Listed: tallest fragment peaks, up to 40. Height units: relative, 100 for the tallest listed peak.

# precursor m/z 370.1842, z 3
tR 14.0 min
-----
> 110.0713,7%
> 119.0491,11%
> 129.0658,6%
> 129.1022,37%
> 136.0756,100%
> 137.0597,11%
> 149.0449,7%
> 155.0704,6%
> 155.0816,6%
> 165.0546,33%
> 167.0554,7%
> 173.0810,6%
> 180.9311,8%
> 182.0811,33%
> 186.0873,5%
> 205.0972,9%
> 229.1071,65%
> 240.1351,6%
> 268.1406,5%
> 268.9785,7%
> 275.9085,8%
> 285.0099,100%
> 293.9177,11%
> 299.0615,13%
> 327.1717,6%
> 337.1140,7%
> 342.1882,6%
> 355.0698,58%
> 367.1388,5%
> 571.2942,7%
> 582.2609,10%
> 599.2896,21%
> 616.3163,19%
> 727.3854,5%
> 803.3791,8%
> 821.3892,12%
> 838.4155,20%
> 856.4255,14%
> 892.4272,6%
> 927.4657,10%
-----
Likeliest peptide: GQRQEKEAY
Confidence: firm, 99%
PTMs: none
Error: -0.1 ppm
Protein: Arf-GAP with coiled-coil, ANK repeat and PH domain-containing protein 2 (ACAP2, Q15057)
Residues: 494-502
Protein's organism: Homo sapiens
Measured neutral mass: 1107.531 Da
Residues whose order the peaks leave open: G1-Q2, Q4-E5
Fragment ions: imm Y 136.0756 | y1 182.0811 | b2 186.0873 | b3 342.1882 | a5 571.2942 | b5-NH3 582.2609 | b5 599.2896 | b6 727.3854 | b7-H2O 838.4155 | b7 856.4255 | b8 927.4657

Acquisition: The sample derives from Homo sapiens. Sample conditions: material: lung tumor tissue; clinical group: non-small cell lung carcinoma; extract: MHC class I immunoprecipitation (W6/32), eluted peptides. These peptides were analyzed without prior protease digestion. What were the spectra measured on? orbitrap.